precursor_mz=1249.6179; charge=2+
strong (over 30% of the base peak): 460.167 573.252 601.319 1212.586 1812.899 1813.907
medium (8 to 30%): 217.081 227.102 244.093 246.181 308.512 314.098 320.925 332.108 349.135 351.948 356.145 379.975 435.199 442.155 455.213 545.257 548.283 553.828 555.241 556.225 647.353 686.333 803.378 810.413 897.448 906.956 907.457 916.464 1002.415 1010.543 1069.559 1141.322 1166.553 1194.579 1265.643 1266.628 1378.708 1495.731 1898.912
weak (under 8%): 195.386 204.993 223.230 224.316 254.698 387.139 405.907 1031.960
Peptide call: DTDQIIPAEHLVYSLSDPEEVK
Reliability: 99%
Lower-ranked matches: nothing close
Mods: none
Calculated mass: 2497.2224 Da
Mass error: -0.5 ppm
Matched intensity: 70%
Bond coverage: 12 of 21
Protein match: 3-isopropylmalate dehydratase (CT0613, Q8KER9)
Residues: 17-38
Measured neutral mass: 2497.221 Da
What each peak is: 246.181 is y2, 601.319 is y5, 803.378 is y7, 916.464 is y8, 1166.553 is y10, 1378.708 is y12, 1812.899 is y16, 906.956 is y16^2, 217.081 is b2, 332.108 is b3, 460.167 is b4, 573.252 is b5, 686.333 is b6, 1495.731 is b13, 314.098 is b3-H2O, 442.155 is b4-H2O, 555.241 is b5-H2O, 556.225 is b5-NH3, 545.257 is a5, 227.102 is internal PE, 244.093 is internal DQ, 356.145 is internal PEE, 435.199 is internal PAEH, 455.213 is internal PEEV, 548.283 is internal PAEHL, 647.353 is internal PAEHLV, 907.457 is y16^2 isotope, 1813.907 is y16 isotope

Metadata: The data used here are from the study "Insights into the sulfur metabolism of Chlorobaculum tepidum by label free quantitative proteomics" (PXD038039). Taxonomy: Chlorobaculum tepidum TLS. Proteins were cut into peptides with trypsin. Fragmentation mode: HCD.